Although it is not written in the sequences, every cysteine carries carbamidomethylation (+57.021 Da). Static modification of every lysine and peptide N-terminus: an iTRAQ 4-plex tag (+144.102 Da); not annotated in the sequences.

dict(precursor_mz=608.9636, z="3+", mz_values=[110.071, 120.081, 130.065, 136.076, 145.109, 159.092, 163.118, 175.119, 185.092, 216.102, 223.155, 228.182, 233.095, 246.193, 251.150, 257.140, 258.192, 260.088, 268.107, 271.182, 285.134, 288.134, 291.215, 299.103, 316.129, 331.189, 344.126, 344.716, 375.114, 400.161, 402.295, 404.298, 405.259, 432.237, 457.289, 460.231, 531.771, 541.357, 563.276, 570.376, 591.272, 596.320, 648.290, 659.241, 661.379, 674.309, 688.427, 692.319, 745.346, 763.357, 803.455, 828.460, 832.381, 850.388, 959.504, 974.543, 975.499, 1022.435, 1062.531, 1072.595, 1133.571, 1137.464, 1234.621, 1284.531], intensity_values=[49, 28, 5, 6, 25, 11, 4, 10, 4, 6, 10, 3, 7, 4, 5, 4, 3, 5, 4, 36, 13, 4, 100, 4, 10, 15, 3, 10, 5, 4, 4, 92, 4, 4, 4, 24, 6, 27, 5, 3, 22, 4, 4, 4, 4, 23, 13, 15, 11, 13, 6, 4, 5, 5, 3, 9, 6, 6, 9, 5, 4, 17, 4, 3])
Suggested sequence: WEMTASGDDFHIK
Est. probability: 99%
Modifications: only the fixed ones
Molecular formula: C76[13C]6H121N19[15N]2O24S
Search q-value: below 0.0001
From protein: Cation-transporting ATPase (Atp13a4, S4R234)
Position in protein: 559-571
Residues whose order the peaks leave open: G7-D8
Marked peaks: H immonium = 110.071, F immonium = 120.081, intact tag = 145.109, W immonium = 159.092, internal HI-CO = 223.155, internal MT = 233.095, internal HI = 251.150, internal FH-CO = 257.140, internal SGD = 260.088, y3^2+ = 271.182, internal FH = 285.134, y1 = 291.215, b1 = 331.189, y4^2+ = 344.716, internal SGDD = 375.114, internal DFH = 400.161, y2 = 404.298, a2 = 432.237, b2 = 460.231, y8^2+ = 531.771, y3 = 541.357, a3 = 563.276, b3 = 591.272, b4-H2O = 674.309, y4 = 688.427, b4 = 692.319, b5-H2O = 745.346, b5 = 763.357, y5 = 803.455, b6-H2O = 832.381, b6 = 850.388, y7 = 975.499, b8 = 1022.435, y8 = 1062.531, y9 = 1133.571, b9 = 1137.464, y10 = 1234.621, b10 = 1284.531

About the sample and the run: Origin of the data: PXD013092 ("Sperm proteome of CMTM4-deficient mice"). Taxonomy: Mus musculus. Sample conditions: material: sperm; itraq mix: Cmtm4 knockout and wild type. Peptides were produced with trypsin as the protease. These spectra were measured on Q Exactive.